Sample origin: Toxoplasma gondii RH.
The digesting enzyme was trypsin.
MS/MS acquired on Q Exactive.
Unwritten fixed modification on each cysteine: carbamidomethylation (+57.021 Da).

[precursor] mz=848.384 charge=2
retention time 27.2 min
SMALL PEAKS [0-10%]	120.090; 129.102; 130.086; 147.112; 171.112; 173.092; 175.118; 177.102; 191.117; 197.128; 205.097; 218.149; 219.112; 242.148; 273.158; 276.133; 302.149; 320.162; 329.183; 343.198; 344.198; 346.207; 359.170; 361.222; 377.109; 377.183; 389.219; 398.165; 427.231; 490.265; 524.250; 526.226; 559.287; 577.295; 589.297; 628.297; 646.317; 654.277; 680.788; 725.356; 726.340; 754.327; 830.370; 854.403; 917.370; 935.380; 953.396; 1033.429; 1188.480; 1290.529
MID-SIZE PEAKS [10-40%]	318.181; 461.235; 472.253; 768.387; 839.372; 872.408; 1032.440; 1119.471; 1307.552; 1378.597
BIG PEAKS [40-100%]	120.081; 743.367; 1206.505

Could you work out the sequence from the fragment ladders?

Precursor m/z 848.384, charge 2+, neutral mass 1694.753 Da.

y series, reading in from the C-terminus, initial value water plus a proton (19.018):
y1 147.112: +128.094 = K
y2 218.149: +71.037 = A
y3 346.207: +128.058 = Q
y4 461.235: +115.028 = D
y5 589.297: +128.062 = Q
y6 646.317: +57.020 = G
y7 743.367: +97.050 = P
y8 872.408: +129.041 = E
y9 1032.440: +160.032 = C(+57.02)
y10 1119.471: +87.031 = S
y11 1206.505: +87.034 = S
y12 1307.552: +101.047 = T
y13 1378.597: +71.045 = A
Remainder from the last y ion to MH+: 317.16 = an unresolved gap

b ions in order from the N-terminus, measured from a proton (1.007):
b2 171.112: +170.105 = possibly A + V, or G + L/I
b3 318.181: +147.069 = F
b4 389.219: +71.038 = A
b5 490.265: +101.046 = T
b6 577.295: +87.030 = S
b(n) 953.396: +376.101 = an unresolved gap

Putting the steps together: (170.105 Da)FATSSCEPGQDQAK. This is not a full sequence.

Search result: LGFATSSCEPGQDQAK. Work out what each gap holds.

The gap of 170.105 is LG, calculated 170.106.
The peptide's calculated mass is 1694.757 Da.

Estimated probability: 99%
Fragment assignments:
mz,ion
743.367,y7
120.081,immonium F
1206.505,y11
1119.471,y10
1307.552,y12
318.181,b3
1032.440,y9
872.408,y8
461.235,y4
472.253,b5-H2O
839.372,p-H2O²⁺
1378.597,y13
361.222,a4
646.317,y6
389.219,b4
854.403,y8-H2O
276.133,GFA internal
346.207,y3
147.112,y1
218.149,y2
726.340,y7-NH3
953.396,b9
559.287,b6-H2O
205.097,GF internal
219.112,FA internal
398.165,PGQD internal
654.277,y12²⁺
129.102,y1-H2O
320.162,FAT internal
490.265,b5
754.327,y14-H2O²⁺
130.086,y1-NH3
589.297,y5
377.183,GFAT internal
302.149,FAT-H2O internal
526.226,PGQDQ internal
725.356,y7-H2O
1290.529,y12-NH3
377.109,SCE internal
680.788,y13-H2O²⁺
577.295,b6
329.183,y3-NH3
171.112,b2
191.117,FA-CO internal
177.102,GF-CO internal
173.092,AT internal